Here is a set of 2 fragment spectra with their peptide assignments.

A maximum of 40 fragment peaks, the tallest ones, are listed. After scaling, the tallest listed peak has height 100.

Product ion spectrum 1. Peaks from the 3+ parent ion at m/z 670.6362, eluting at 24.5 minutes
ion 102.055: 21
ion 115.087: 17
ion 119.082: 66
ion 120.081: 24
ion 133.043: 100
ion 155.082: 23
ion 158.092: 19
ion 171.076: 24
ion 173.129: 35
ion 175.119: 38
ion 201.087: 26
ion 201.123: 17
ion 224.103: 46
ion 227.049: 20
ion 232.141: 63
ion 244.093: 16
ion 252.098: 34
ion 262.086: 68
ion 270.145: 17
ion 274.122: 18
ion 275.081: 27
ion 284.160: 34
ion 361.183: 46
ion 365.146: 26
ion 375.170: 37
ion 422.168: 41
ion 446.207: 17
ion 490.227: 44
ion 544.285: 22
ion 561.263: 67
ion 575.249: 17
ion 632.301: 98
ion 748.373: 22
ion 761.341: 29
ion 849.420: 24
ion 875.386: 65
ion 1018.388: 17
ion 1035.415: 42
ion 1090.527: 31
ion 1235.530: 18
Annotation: 175.12 y1 +R, 232.14 y2 +G, 361.18 y3 +E, 490.23 y4 +E, 561.26 y5 +A, 632.30 y6 +A, 761.34 y7 +E, 875.39 y8 +N, 1035.42 y9 +C(cam), 1235.53 y11 +SL, 262.09 b2 +TC(cam), 375.17 b3 +L, 446.21 b4 +A, 575.25 b5 +E, 158.09 y1-17, 1018.39 y9-17, 173.13 TV-28 internal, 201.09 AE internal, 201.12 TV internal, 244.09 NE internal, 274.12 C(cam)L internal, 275.08 C(cam)N internal, 102.06 Imm-E, 133.04 Imm-C(cam)
Match: TC(cam)LAETVSLC(cam)NEAAEEGR
Confidence: 0.99
Other contenders: n/a
Chemical formula: C79H132N24O33S2 | Calculated monoisotopic mass: 2008.8830 Da | Mass error: +1.9 ppm | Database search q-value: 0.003

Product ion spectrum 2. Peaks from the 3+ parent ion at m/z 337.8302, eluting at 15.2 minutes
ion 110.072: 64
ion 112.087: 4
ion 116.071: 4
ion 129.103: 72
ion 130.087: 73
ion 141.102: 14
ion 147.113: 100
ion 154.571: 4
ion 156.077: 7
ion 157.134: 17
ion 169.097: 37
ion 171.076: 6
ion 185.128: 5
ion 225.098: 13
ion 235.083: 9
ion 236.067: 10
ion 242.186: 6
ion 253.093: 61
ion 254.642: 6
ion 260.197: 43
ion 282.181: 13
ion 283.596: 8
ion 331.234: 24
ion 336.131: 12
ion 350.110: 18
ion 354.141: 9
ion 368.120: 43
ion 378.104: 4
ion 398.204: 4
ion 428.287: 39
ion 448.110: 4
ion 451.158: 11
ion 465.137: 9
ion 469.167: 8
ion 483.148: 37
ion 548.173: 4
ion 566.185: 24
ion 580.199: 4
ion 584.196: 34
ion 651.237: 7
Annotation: 147.11 y1 +K, 260.20 y2 +L, 331.23 y3 +A, 428.29 y4 +P, 398.20 y7^2 +HDD, 354.14 b3 +TDH, 469.17 b4 +D, 584.20 b5 +D, 129.10 y1-18, 130.09 y1-17, 242.19 y2-18, 336.13 b3-18, 451.16 b4-18, 566.19 b5-18, 283.60 b5-18^2, 141.10 PA-28 internal, 157.13 AL-28 internal, 169.10 PA internal, 185.13 AL internal, 225.10 DH-28 internal, 253.09 DH internal, 282.18 PAL internal, 368.12 DHD internal, 483.15 DHDD internal, 110.07 Imm-H
Match: TDHDDPALK
Confidence: 0.99
Other contenders: n/a
Chemical formula: C42H66N12O17 | Calculated monoisotopic mass: 1010.4669 Da | Mass error: +1.9 ppm | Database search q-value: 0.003

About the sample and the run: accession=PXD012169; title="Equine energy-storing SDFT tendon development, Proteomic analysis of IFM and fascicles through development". The sample analysed here came from Equus caballus. Conditions of this sample: material: superficial digital flexor tendon fascicles; time: 1-2 years. Proteins were proteolysed with trypsin. The instrument used was Q Exactive.